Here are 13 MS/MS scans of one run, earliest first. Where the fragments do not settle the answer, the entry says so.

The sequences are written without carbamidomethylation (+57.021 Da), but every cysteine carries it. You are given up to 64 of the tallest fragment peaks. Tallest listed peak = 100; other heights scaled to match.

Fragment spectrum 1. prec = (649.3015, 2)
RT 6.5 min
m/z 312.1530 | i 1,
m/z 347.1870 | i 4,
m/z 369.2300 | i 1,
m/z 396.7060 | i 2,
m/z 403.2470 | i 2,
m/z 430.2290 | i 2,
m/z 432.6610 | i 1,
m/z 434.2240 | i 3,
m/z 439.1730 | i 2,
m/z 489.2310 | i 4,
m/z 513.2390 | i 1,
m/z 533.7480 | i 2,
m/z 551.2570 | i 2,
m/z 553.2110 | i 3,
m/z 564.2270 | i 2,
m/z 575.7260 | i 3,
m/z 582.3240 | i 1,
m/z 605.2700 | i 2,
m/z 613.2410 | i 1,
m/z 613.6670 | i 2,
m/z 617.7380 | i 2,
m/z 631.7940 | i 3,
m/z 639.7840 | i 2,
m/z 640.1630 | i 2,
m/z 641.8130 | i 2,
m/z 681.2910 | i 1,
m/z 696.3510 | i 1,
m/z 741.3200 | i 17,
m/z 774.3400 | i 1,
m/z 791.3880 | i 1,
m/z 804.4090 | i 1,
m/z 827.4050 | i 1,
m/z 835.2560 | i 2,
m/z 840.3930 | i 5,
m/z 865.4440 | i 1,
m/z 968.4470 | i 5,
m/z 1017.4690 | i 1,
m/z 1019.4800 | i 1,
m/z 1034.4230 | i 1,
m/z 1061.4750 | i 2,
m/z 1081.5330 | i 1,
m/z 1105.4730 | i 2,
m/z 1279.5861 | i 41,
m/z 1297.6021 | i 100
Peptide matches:
- ESLQVHDGQER (prob. 0.75)
- other (prob. 0.25)
Measured neutral mass: 1296.588 Da
Marked peaks:
ion	m/z
y6	741.3200
y7	840.3930
y8	968.4470
y9	1081.5330
b3-H2O	312.1530
b10-H2O	1105.4730

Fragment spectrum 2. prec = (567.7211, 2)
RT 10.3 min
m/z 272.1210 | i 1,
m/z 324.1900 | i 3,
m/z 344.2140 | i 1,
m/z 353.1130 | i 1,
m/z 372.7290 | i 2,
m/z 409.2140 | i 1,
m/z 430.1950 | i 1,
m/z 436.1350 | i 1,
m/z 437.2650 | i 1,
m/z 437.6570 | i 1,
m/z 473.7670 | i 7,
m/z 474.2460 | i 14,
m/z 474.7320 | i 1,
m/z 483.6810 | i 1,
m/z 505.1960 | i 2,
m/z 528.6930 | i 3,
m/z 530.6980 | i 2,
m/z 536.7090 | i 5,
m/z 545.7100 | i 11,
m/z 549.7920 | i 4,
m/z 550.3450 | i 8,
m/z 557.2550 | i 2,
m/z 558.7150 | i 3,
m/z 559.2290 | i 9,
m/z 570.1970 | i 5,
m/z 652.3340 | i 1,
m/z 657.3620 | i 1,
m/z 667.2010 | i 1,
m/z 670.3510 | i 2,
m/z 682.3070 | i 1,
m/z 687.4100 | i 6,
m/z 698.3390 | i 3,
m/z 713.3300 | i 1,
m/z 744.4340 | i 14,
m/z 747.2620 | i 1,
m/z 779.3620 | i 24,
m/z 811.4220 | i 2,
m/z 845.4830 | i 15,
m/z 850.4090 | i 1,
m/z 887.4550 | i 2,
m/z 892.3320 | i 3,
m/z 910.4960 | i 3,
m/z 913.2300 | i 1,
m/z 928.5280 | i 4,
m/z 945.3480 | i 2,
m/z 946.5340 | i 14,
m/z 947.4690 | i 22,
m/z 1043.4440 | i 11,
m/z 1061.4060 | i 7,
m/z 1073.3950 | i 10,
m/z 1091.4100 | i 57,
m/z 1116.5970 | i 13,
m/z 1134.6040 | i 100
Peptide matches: no reliable match
Measured neutral mass: 1133.428 Da

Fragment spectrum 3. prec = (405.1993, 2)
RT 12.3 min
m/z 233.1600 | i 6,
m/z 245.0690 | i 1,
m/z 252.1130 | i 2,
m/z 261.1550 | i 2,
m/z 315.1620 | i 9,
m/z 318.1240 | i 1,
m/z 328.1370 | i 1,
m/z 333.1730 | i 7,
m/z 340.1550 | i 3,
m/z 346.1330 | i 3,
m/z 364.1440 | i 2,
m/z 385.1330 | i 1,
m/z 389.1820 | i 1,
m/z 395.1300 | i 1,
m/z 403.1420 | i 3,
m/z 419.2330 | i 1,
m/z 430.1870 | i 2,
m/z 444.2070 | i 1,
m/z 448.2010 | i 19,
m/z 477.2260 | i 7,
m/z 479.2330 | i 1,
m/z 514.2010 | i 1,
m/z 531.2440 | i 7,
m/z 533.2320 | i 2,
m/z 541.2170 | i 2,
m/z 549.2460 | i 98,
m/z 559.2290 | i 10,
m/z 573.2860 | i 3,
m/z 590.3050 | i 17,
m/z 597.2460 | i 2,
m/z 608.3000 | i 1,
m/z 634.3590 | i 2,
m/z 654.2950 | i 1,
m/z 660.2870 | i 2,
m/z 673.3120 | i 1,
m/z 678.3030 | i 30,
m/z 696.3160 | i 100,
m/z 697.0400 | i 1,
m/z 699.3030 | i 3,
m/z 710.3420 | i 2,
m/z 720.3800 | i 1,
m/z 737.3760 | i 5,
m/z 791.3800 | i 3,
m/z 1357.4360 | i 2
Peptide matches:
- LFTDEGK (prob. 0.90)
Explained intensity: 80%
Measured neutral mass: 808.384 Da
Marked peaks:
ion	m/z
y3	333.1730
y4	448.2010
y5	549.2460
y6	696.3160
b2	261.1550
b4	477.2260
y3-H2O	315.1620
y4-H2O	430.1870
y5-H2O	531.2440
y6-H2O	678.3030
y6-NH3²⁺	340.1550
a2	233.1600
internal FTD-H2O	346.1330
internal FTD	364.1440
internal TDEG	403.1420

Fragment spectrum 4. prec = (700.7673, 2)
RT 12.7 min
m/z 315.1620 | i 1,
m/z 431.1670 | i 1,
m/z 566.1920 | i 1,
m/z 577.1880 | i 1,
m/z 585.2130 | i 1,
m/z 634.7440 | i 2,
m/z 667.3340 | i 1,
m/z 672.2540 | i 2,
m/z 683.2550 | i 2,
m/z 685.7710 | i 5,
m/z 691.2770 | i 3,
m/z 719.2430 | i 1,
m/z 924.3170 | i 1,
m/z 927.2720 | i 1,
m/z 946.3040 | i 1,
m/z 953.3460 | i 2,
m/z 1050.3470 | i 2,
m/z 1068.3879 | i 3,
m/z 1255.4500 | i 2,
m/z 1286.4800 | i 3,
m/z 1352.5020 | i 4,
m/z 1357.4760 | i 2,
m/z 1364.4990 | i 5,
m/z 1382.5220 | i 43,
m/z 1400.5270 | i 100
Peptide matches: no reliable match
Measured neutral mass: 1399.520 Da

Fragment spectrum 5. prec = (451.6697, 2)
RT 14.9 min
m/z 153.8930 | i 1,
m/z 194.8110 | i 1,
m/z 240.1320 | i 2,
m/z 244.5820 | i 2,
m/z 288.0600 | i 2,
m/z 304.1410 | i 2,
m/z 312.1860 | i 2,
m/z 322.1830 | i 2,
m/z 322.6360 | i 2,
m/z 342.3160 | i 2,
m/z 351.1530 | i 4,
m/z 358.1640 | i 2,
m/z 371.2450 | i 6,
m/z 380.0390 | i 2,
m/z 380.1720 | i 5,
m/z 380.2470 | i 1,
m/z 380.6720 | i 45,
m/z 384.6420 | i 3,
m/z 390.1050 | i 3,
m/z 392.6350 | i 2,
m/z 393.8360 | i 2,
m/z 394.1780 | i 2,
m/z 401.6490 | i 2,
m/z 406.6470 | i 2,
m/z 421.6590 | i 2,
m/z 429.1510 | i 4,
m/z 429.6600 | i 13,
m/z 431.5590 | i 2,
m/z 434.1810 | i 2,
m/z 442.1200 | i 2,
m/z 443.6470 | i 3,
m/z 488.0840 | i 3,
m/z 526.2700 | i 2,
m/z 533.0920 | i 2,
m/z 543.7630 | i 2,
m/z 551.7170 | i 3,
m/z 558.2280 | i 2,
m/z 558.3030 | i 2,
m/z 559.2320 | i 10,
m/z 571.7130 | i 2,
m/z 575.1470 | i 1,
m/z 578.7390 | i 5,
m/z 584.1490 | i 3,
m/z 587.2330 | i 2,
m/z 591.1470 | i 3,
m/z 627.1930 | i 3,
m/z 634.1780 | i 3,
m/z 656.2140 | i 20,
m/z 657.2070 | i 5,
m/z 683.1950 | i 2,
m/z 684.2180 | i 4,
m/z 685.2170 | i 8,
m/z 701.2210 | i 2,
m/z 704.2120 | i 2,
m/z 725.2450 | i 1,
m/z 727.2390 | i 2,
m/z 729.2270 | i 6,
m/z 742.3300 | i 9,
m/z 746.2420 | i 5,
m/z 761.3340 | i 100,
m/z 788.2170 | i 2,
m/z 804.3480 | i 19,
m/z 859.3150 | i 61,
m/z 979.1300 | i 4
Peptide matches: not identified
Measured neutral mass: 901.325 Da

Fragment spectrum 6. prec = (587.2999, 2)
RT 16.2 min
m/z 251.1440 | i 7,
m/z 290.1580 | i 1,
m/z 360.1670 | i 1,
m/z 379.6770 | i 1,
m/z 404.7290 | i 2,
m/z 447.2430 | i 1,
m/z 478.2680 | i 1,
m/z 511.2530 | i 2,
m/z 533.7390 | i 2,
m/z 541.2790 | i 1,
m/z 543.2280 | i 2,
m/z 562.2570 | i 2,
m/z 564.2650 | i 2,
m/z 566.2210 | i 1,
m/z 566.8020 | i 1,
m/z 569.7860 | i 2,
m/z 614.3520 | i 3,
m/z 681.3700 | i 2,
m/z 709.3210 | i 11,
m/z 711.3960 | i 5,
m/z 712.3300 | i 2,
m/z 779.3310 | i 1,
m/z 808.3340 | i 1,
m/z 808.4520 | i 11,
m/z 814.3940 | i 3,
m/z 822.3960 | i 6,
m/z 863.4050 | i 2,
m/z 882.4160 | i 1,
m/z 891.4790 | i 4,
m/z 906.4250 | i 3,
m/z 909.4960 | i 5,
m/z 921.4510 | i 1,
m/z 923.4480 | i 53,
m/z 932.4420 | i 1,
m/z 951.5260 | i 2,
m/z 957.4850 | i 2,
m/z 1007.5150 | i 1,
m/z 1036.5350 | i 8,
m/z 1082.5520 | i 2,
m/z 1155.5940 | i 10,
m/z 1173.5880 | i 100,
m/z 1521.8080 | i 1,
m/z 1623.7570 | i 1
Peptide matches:
- HITIFSDQGR (prob. 0.98)
Explained intensity: 71%
Measured neutral mass: 1172.585 Da
Marked peaks:
ion	m/z
y5	562.2570
y6	709.3210
y7	822.3960
y8	923.4480
y9	1036.5350
b2	251.1440
b7	814.3940
y8-NH3	906.4250
b6-H2O	681.3700
p	1173.5880

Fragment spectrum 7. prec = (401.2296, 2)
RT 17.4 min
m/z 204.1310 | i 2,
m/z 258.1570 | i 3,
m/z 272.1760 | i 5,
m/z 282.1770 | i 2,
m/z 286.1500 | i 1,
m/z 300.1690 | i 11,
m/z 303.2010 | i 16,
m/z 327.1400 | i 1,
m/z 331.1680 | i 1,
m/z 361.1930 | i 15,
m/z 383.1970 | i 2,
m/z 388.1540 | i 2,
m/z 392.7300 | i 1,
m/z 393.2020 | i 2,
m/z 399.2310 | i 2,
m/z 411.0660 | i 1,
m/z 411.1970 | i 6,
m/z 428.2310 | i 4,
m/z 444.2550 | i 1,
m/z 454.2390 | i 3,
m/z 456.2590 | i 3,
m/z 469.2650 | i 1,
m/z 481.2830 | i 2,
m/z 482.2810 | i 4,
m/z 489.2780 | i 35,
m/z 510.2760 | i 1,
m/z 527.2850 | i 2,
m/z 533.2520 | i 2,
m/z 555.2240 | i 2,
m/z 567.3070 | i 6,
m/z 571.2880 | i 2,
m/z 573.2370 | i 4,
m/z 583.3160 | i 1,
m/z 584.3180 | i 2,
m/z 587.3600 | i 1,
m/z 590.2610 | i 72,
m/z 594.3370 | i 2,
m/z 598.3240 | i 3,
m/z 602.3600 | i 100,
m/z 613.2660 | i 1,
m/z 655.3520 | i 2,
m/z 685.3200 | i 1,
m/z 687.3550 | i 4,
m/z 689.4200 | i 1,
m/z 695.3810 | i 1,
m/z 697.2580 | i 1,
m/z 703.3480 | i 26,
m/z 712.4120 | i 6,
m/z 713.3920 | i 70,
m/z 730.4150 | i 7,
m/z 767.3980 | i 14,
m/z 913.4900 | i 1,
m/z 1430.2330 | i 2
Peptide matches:
- AQLWVGK (prob. 0.95)
Explained intensity: 55%
Measured neutral mass: 800.445 Da
Marked peaks:
ion	m/z
y2	204.1310
y3	303.2010
y4	489.2780
y5	602.3600
y6	730.4150
b5	598.3240
b6	655.3520
y6-NH3	713.3920
internal WV-CO	258.1570
internal WV	286.1500
internal LW	300.1690
internal LWVG	456.2590

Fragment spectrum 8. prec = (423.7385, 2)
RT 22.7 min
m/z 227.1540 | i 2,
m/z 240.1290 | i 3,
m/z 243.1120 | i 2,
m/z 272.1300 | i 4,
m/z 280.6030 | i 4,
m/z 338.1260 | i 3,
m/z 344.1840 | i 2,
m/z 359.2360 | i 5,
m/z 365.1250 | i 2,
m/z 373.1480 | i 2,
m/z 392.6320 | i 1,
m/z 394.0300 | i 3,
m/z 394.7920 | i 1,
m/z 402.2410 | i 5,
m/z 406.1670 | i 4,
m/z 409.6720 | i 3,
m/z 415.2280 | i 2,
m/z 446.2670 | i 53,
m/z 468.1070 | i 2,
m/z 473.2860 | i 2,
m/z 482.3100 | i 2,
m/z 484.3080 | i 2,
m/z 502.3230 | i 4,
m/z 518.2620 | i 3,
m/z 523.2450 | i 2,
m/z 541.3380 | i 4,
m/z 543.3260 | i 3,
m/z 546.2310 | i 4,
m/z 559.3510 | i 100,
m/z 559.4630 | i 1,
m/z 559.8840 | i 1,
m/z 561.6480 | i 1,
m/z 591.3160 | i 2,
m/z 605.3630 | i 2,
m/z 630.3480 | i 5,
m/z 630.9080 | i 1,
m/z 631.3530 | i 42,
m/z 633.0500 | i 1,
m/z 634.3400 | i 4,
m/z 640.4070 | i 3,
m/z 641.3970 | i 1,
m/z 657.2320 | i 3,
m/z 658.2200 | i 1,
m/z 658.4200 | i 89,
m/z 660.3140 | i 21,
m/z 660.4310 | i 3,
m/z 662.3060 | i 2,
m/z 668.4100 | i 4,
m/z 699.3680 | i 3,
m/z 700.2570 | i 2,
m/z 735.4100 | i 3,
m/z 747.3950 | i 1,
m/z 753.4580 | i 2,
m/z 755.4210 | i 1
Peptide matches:
- GMVISALR (prob. 0.50)
- other (prob. 0.50)
Measured neutral mass: 845.462 Da
Marked peaks:
ion	m/z
y3	359.2360
y4	446.2670
y5	559.3510
y6	658.4200
y5-H2O	541.3380
y6-H2O	640.4070
y6-NH3	641.3970
p-NH3²⁺	415.2280

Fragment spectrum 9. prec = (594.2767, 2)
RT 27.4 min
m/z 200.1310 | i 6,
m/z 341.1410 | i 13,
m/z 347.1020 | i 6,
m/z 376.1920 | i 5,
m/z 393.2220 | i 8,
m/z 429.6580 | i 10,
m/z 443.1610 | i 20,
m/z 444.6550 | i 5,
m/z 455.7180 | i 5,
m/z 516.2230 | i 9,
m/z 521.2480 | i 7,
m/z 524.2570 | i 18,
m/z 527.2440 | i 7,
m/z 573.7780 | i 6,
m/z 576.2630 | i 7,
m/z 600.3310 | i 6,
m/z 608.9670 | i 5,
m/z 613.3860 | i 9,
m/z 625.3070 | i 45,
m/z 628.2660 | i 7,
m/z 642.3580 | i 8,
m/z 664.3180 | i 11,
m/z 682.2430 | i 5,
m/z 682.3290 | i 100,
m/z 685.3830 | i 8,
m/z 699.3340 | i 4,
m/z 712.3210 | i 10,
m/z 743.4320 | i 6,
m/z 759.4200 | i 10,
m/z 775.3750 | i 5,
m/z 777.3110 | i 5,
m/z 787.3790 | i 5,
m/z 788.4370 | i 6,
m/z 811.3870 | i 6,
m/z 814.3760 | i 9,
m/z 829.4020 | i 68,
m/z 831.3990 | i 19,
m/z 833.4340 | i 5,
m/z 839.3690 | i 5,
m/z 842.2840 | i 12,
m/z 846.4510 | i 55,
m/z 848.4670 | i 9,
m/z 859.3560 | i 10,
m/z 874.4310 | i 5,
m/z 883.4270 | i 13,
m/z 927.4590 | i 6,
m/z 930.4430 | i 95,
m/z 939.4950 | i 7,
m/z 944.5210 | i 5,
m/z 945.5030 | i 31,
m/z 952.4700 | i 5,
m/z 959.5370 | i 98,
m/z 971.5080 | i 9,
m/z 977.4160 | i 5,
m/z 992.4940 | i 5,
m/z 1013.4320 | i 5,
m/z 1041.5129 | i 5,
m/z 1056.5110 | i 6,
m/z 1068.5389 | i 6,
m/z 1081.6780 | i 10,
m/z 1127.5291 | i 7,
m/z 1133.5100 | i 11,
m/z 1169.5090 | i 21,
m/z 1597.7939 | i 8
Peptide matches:
- EQTFGTMFAR (prob. 0.99)
Explained intensity: 40%
Measured neutral mass: 1186.539 Da
Marked peaks:
ion	m/z
y3	393.2220
y4	524.2570
y5	625.3070
y6	682.3290
y7	829.4020
y8	930.4430
b9	1013.4320
y3-NH3	376.1920
y6-H2O	664.3180
y7-H2O	811.3870
b3-H2O	341.1410
b7-H2O	777.3110

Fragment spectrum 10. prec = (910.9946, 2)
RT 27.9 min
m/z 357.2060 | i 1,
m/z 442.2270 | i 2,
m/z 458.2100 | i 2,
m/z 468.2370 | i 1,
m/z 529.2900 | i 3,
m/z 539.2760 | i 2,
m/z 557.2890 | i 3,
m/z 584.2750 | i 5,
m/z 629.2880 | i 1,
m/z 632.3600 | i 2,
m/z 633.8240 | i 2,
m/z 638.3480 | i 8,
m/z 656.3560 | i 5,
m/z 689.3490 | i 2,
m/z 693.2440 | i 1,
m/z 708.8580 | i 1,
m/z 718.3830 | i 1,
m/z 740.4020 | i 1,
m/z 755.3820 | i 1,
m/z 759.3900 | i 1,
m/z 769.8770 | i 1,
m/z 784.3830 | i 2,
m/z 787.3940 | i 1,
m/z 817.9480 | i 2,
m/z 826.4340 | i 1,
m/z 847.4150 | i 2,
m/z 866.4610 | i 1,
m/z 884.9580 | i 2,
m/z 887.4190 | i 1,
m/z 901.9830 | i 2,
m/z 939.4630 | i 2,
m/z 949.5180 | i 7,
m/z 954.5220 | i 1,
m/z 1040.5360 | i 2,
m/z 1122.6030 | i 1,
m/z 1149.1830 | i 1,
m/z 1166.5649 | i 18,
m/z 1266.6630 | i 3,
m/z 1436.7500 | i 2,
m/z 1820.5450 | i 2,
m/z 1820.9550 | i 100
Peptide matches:
- SVLSGDTVILHNINNPK (prob. 0.65)
- other (prob. 0.35)
Measured neutral mass: 1819.975 Da
Marked peaks:
ion	m/z
y8	949.5180
y15²⁺	817.9480
b8	759.3900
b11	1122.6030
p-H2O²⁺	901.9830

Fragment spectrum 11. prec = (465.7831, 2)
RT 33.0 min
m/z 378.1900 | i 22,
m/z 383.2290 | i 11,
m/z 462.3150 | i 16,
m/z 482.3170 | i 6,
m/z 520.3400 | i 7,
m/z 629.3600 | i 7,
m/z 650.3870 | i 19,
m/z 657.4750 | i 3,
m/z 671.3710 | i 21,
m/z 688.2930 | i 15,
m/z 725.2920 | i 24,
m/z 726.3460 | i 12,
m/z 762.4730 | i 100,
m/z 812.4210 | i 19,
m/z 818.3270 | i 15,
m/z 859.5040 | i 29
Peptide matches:
- APLEFILK (prob. 0.50)
- other (prob. 0.50)
Measured neutral mass: 929.552 Da
Marked peaks:
ion	m/z
y4	520.3400
y6	762.4730
b6	671.3710

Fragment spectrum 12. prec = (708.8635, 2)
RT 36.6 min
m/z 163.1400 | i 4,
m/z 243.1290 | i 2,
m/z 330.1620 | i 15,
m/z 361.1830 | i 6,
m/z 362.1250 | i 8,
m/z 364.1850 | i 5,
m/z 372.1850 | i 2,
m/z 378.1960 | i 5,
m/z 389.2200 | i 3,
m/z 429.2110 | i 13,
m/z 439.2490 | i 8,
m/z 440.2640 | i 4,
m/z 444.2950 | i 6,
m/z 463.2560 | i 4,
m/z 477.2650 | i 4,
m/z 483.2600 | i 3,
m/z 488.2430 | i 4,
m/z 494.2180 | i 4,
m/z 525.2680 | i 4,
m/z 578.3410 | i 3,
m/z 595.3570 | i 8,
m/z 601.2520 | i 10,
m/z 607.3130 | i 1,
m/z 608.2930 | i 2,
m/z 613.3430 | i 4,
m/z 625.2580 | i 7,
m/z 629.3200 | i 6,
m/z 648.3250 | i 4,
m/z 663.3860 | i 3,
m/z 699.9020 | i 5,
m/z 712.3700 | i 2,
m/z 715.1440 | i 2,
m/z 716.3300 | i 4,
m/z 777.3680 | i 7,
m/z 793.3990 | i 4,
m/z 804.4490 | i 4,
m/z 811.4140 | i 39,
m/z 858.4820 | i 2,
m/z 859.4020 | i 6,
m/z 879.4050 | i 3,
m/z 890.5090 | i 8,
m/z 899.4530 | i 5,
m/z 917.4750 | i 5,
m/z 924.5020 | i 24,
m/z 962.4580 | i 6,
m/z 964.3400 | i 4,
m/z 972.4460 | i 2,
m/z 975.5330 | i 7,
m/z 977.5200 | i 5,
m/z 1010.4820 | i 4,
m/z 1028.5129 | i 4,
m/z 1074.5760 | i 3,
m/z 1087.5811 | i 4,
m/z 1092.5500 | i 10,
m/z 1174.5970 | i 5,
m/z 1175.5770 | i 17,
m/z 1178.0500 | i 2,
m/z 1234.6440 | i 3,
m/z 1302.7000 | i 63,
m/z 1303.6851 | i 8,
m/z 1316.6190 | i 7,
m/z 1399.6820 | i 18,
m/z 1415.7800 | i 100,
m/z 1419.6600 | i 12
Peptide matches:
- IESYLTDIFTSK (prob. 0.50)
- other (prob. 0.50)
Measured neutral mass: 1415.712 Da
Marked peaks:
ion	m/z
y7	811.4140
y8	924.5020
y9	1087.5811
y10	1174.5970
b3	330.1620
y7-H2O	793.3990
b8-H2O	917.4750

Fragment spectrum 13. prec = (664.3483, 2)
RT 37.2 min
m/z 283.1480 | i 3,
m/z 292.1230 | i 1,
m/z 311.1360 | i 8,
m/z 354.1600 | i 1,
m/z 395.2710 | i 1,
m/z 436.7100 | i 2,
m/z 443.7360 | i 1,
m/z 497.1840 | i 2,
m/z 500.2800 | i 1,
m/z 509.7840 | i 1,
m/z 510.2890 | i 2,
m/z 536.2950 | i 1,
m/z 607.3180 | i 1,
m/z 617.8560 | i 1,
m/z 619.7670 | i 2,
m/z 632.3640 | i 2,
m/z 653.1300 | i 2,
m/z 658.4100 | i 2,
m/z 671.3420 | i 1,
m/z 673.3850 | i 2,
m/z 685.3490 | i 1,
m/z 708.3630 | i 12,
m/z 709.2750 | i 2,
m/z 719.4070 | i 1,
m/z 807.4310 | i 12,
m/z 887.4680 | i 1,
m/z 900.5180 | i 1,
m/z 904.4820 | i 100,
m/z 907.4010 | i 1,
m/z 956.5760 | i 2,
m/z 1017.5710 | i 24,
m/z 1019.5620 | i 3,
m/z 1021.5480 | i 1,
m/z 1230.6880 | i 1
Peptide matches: unassigned
Measured neutral mass: 1326.682 Da

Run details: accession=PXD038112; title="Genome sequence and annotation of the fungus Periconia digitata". The sample was obtained from Periconia digitata. Experimental condition: strain: Y3 (CNCM I-4278); material: mycelium. Proteolysis was carried out with trypsin. The mass spectrometer used for acquisition was timsTOF Pro.